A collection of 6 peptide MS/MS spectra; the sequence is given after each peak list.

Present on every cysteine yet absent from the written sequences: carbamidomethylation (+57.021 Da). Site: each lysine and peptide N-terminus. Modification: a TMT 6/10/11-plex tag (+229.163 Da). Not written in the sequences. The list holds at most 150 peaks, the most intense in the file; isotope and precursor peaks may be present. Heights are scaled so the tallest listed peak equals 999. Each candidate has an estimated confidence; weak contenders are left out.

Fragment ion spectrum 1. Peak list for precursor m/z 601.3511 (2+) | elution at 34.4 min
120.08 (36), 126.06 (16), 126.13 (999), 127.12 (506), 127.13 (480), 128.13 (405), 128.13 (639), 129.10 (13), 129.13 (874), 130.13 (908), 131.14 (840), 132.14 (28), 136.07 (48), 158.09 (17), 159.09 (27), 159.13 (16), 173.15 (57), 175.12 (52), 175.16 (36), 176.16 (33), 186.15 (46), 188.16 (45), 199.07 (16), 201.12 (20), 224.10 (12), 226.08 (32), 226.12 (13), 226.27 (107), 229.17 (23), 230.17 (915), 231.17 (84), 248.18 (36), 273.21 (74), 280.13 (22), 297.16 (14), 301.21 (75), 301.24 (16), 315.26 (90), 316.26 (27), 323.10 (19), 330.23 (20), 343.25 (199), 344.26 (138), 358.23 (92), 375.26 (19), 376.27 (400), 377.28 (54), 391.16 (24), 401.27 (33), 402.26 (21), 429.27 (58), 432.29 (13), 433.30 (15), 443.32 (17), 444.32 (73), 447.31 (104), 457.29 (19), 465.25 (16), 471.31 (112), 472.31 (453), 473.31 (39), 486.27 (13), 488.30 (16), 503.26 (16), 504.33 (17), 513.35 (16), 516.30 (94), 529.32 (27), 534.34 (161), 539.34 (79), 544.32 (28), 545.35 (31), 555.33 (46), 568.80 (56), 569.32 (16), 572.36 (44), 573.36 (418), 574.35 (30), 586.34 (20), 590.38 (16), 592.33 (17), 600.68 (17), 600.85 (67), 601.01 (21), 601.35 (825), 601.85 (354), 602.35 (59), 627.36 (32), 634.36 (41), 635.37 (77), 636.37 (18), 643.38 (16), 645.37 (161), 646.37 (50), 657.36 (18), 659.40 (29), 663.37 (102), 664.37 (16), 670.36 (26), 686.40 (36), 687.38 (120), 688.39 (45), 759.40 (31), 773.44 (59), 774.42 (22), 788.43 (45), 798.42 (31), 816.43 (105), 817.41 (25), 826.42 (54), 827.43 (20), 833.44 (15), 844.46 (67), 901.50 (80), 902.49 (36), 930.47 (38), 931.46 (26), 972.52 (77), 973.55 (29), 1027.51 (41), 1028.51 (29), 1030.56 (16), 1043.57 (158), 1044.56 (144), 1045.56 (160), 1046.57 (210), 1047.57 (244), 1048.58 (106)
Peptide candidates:
1. AGASFYK (prob. 99%)
Protein match: UDP-glucose:glycoprotein glucosyltransferase 2 (UGGT2, Q9NYU1)
Species: Homo sapiens
Interpreted peaks: 120.08 imm. F; 126.13 reporter ion; 127.12 reporter ion; 127.13 reporter ion; 128.13 reporter ion; 128.13 reporter ion; 129.13 reporter ion; 130.13 reporter ion; 131.14 reporter ion; 132.14 reporter ion isotope; 136.07 imm. Y; 230.17 intact tag; 231.17 intact tag isotope; 273.21 a1; 301.21 b1; 330.23 a2; 358.23 b2; 376.27 y1; 377.28 y1 isotope; 401.27 a3; 429.27 b3; 488.30 a4; 516.30 b4; 539.34 y2; 601.35 precursor(2+); 601.85 precursor(2+) isotope; 602.35 precursor(2+) 2nd isotope; 635.37 a5; 636.37 a5 isotope; 663.37 b5; 686.40 y3; 773.44 y4; 826.42 b6; 827.43 b6 isotope; 901.50 y6

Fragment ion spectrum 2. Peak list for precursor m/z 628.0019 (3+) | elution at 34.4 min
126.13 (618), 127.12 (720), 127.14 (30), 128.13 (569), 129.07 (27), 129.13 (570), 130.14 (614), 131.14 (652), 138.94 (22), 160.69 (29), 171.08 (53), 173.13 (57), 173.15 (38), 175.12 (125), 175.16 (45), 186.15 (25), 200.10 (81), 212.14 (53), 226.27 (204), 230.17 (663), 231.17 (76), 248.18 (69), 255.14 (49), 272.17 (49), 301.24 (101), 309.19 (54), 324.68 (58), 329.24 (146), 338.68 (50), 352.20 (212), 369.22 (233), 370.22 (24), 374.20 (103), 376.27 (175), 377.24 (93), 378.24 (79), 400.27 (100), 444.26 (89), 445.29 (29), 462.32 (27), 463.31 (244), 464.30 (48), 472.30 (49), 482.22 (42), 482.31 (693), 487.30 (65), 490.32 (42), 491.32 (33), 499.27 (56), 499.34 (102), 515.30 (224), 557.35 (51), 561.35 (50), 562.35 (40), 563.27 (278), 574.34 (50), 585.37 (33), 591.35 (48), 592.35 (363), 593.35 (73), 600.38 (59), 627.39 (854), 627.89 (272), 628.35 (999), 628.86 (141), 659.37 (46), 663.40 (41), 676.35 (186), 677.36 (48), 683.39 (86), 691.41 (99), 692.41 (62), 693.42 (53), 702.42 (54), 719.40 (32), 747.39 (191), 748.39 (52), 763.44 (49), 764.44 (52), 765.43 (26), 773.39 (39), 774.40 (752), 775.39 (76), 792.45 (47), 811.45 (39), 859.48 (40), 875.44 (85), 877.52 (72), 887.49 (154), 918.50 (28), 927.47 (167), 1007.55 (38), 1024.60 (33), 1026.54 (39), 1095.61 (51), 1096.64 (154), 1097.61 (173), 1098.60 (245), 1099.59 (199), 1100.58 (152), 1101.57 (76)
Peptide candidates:
1. AM(+15.99)DLAQAGSTVESK (prob. 99%)
Protein match: RRP12-like protein (RRP12, Q5JTH9)
Species: Homo sapiens
Interpreted peaks: 126.13 reporter ion; 127.12 reporter ion; 128.13 reporter ion; 129.13 reporter ion; 130.14 reporter ion; 131.14 reporter ion; 230.17 intact tag; 231.17 intact tag isotope; 376.27 y1; 445.29 y2-H2O; 463.31 y2; 563.27 b3; 574.34 y3-H2O; 592.35 y3; 593.35 y3 isotope; 676.35 b4; 677.36 b4 isotope; 683.39 b5-CH4SO; 691.41 y4; 692.41 y4 isotope; 693.42 y4 2nd isotope; 719.40 a5; 747.39 b5; 748.39 b5 isotope; 792.45 y5; 811.45 b6-CH4SO; 875.44 b6; 918.50 y7-H2O; 1007.55 y8; 1026.54 b9-CH4SO

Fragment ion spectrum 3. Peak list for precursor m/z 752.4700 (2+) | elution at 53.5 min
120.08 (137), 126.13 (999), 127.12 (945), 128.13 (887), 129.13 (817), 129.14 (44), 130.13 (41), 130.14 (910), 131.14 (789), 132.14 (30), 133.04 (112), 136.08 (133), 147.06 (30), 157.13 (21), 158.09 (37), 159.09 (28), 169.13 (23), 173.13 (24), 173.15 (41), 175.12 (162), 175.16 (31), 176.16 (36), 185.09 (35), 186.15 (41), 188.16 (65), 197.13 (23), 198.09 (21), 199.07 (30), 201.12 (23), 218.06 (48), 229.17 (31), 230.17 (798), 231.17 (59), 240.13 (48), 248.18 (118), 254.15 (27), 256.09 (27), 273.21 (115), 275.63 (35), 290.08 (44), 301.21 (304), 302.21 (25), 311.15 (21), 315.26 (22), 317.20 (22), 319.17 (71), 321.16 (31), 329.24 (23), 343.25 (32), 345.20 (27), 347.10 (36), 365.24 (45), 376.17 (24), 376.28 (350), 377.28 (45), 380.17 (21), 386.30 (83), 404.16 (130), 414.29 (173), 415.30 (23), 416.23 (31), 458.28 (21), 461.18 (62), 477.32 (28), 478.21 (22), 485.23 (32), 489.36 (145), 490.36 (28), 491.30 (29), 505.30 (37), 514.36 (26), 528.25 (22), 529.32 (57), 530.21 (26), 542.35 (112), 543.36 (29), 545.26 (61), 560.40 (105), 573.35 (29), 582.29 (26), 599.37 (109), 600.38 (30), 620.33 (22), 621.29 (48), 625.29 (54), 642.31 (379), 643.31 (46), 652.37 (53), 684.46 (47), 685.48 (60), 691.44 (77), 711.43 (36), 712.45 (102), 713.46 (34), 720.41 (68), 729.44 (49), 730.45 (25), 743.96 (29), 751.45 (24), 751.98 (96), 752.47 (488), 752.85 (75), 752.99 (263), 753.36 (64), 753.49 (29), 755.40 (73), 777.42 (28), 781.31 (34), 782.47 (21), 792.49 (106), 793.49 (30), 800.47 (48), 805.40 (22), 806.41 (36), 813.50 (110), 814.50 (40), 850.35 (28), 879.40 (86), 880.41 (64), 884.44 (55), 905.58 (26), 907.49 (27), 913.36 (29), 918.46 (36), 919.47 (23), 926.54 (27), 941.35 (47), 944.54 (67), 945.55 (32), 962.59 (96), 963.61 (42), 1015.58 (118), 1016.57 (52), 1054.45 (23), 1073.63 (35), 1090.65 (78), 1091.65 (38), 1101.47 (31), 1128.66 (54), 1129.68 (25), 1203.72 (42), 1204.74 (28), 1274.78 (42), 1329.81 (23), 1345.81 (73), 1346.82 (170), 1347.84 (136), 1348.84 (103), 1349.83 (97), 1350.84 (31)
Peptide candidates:
1. AIQGLTMALK (prob. 99%)
Protein match: CDK5 regulatory subunit-associated protein 2 (CDK5RAP2, Q96SN8)
Species: Homo sapiens
Interpreted peaks: 126.13 reporter ion; 127.12 reporter ion; 128.13 reporter ion; 129.13 reporter ion; 129.14 reporter ion; 130.13 reporter ion; 130.14 reporter ion; 131.14 reporter ion; 132.14 reporter ion isotope; 230.17 intact tag; 231.17 intact tag isotope; 273.21 a1; 301.21 b1; 302.21 b1 isotope; 376.28 y1; 377.28 y1 isotope; 386.30 a2; 414.29 b2; 415.30 b2 isotope; 489.36 y2; 490.36 y2 isotope; 514.36 a3; 542.35 b3; 560.40 y3; 599.37 b4; 600.38 b4 isotope; 684.46 a5; 691.44 y4; 712.45 b5; 713.46 b5 isotope; 743.96 precursor-NH3(2+); 752.47 precursor(2+); 792.49 y5; 793.49 y5 isotope; 813.50 b6; 814.50 b6 isotope; 905.58 y6; 926.54 b7-H2O; 944.54 b7; 945.55 b7 isotope; 962.59 y7; 1015.58 b8; 1016.57 b8 isotope; 1073.63 y8-NH3; 1090.65 y8; 1091.65 y8 isotope; 1128.66 b9

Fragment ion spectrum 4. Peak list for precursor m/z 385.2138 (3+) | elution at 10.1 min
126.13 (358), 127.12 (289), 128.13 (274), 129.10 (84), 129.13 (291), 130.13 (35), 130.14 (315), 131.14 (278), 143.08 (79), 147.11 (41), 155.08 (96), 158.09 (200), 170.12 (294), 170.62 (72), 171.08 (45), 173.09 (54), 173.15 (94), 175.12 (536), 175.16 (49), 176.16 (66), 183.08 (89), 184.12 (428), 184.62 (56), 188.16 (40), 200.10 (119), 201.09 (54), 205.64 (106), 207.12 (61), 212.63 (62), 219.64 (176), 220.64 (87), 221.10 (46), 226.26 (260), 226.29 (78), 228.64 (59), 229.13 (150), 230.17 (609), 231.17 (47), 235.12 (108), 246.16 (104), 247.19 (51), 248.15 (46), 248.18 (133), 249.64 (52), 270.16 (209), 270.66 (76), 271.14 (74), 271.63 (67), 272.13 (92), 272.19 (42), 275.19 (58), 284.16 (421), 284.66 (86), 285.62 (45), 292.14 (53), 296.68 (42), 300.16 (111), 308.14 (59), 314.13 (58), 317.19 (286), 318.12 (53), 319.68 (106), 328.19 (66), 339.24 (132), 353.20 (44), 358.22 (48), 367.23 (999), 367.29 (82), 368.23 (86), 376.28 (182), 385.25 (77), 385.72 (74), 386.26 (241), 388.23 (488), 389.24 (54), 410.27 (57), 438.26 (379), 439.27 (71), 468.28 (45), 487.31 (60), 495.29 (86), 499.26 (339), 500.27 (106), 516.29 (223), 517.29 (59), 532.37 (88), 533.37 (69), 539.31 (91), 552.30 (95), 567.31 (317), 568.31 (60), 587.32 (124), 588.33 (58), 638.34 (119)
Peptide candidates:
1. HAEAQAAAR (prob. 99%)
Protein match: Selenoprotein N (SELENON, Q9NZV5)
Species: Homo sapiens
Interpreted peaks: 126.13 reporter ion; 127.12 reporter ion; 128.13 reporter ion; 129.13 reporter ion; 130.13 reporter ion; 130.14 reporter ion; 131.14 reporter ion; 143.08 int(AA); 158.09 y1-NH3; 173.09 int(AE-CO); 175.12 y1; 183.08 int(AE-H2O); 184.12 b1(2+); 184.62 b1(2+) isotope; 200.10 int(AQ); 201.09 int(AE); 219.64 b2(2+); 229.13 y2-NH3; 230.17 intact tag; 231.17 intact tag isotope; 246.16 y2; 271.14 int(AQA); 272.13 int(AEA); 284.16 b3(2+); 284.66 b3(2+) isotope; 300.16 y3-NH3; 317.19 y3; 319.68 b4(2+); 339.24 a1; 367.23 b1; 368.23 b1 isotope; 388.23 y4; 410.27 a2; 438.26 b2; 439.27 b2 isotope; 499.26 y5-NH3; 500.27 y5-NH3 isotope; 516.29 y5; 517.29 y5 isotope; 539.31 a3; 567.31 b3; 568.31 b3 isotope; 587.32 y6; 588.33 y6 isotope; 638.34 b4

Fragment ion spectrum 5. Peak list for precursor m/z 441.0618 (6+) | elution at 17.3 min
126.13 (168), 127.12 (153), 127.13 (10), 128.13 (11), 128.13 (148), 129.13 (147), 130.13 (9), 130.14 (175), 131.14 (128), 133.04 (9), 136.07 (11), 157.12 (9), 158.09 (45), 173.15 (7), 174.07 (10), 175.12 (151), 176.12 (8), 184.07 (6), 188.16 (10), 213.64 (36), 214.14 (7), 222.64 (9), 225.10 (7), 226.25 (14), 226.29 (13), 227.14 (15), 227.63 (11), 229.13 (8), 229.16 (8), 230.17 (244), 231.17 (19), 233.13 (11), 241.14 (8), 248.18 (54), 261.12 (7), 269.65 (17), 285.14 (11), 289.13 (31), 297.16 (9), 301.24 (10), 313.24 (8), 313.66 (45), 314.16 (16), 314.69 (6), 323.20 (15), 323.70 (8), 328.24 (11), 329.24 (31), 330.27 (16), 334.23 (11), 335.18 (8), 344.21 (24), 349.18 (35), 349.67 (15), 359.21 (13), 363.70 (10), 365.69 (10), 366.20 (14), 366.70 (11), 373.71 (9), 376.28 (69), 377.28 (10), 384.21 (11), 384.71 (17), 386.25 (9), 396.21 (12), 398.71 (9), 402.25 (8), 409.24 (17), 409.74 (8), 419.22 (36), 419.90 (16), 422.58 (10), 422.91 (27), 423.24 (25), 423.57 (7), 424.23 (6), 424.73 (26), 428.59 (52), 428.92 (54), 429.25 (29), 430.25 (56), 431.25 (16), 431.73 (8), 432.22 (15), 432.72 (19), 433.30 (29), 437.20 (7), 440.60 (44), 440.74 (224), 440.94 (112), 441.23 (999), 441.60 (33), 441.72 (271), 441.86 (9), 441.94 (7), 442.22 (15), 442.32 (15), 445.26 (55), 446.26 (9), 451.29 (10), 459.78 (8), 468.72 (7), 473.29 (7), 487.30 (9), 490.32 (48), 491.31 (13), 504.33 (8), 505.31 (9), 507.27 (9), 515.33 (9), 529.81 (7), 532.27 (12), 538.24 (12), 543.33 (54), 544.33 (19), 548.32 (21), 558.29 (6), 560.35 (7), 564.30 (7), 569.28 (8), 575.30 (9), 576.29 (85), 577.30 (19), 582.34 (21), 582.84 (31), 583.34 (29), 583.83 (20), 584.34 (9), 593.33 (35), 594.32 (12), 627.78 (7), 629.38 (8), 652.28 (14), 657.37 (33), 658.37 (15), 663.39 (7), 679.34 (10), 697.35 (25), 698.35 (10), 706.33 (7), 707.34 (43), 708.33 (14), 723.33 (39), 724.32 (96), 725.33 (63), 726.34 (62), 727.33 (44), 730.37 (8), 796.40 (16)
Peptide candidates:
1. SHDGAVHKPYNCSHCGK (prob. 99%)
Protein match: Myc-associated zinc finger protein (MAZ, P56270)
Species: Homo sapiens
Interpreted peaks: 126.13 reporter ion; 127.12 reporter ion; 127.13 reporter ion; 128.13 reporter ion; 128.13 reporter ion; 129.13 reporter ion; 130.13 reporter ion; 130.14 reporter ion; 131.14 reporter ion; 133.04 imm. C(cam); 136.07 imm. Y; 227.63 b2(2+); 230.17 intact tag; 231.17 intact tag isotope; 285.14 b3(2+); 297.16 y3(2+); 313.66 b4(2+); 349.18 b5(2+); 365.69 y4(2+); 376.28 y1; 377.28 y1 isotope; 398.71 b6(2+); 433.30 y2; 569.28 b3; 576.29 y3-NH3; 577.30 y3-NH3 isotope; 593.33 y3; 627.78 y8(2+); 679.34 b5-H2O; 697.35 b5; 698.35 b5 isotope; 730.37 y4; 796.40 b6

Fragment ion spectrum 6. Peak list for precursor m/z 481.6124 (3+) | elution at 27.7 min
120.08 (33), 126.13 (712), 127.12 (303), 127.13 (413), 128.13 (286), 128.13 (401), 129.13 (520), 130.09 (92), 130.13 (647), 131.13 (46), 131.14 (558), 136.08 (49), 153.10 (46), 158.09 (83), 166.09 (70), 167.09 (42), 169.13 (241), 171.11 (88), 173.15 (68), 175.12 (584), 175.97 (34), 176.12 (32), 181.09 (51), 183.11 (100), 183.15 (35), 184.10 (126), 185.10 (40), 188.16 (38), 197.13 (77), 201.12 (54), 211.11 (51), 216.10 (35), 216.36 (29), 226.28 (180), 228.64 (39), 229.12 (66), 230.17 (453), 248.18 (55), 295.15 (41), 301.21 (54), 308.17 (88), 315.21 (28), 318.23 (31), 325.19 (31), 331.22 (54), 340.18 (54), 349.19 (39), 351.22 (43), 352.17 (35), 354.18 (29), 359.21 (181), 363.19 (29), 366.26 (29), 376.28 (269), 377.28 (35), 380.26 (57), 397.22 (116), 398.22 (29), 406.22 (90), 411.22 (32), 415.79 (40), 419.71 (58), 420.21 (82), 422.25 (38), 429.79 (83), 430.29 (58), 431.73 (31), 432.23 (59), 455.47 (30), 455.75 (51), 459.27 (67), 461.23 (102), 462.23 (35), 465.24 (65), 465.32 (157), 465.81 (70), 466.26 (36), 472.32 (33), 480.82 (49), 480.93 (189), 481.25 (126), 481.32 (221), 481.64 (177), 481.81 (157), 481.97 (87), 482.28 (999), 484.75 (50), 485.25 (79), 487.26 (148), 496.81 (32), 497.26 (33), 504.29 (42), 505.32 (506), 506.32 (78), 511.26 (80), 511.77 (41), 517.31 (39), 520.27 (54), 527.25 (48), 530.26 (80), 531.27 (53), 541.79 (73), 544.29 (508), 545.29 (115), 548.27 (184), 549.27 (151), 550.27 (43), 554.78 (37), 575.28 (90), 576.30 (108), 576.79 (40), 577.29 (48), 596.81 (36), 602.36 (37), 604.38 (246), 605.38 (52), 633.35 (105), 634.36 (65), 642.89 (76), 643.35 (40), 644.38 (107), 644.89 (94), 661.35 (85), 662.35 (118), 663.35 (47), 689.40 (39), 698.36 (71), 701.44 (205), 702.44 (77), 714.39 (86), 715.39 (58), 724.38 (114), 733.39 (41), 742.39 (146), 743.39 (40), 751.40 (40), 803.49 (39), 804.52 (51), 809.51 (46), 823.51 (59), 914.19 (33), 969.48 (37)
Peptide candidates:
1. EQGPTPVEK (prob. 99%)
Protein match: Chromodomain-helicase-DNA-binding protein 6 (CHD6, Q8TD26)
Species: Homo sapiens
Interpreted peaks: 126.13 reporter ion; 127.12 reporter ion; 127.13 reporter ion; 128.13 reporter ion; 128.13 reporter ion; 129.13 reporter ion; 130.13 reporter ion; 131.14 reporter ion; 230.17 intact tag; 331.22 a1; 351.22 y4(2+); 359.21 b1; 376.28 y1; 377.28 y1 isotope; 459.27 a2; 487.26 b2; 505.32 y2; 506.32 y2 isotope; 544.29 b3; 545.29 b3 isotope; 604.38 y3; 701.44 y4; 702.44 y4 isotope; 724.38 b5-H2O; 742.39 b5

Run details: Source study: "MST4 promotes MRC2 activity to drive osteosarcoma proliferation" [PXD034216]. Material from Homo sapiens was analysed. Experimental condition: strain: SaOS-2; material: osteosarcoma cells; tmt mix: MST4 overexpression and empty vector control, three replicates each. Cleavage enzyme: trypsin. Mass spectrometer Orbitrap Fusion, fragmentation HCD.